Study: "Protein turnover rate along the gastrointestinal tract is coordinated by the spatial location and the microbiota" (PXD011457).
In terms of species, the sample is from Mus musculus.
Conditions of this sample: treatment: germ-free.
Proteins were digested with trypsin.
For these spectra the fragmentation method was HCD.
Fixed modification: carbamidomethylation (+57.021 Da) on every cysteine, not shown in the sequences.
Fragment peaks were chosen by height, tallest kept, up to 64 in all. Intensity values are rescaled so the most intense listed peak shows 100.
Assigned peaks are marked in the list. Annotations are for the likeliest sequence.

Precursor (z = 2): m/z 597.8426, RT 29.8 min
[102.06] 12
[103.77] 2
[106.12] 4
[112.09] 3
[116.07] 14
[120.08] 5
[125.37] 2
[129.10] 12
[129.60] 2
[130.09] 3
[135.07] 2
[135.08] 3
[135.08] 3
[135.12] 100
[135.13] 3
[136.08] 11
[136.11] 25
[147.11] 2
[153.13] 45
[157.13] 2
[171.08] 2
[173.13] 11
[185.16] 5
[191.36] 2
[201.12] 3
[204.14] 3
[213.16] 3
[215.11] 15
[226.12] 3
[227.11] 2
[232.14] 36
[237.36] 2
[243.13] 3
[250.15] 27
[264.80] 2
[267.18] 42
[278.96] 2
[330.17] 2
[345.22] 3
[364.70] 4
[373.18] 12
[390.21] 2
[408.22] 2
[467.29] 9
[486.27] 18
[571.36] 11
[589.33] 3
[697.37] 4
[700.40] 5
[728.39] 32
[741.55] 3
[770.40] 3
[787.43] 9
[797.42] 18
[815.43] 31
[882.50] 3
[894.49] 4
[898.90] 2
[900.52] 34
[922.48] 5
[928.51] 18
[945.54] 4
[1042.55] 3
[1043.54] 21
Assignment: not identified
Neutral mass: 1193.671 Da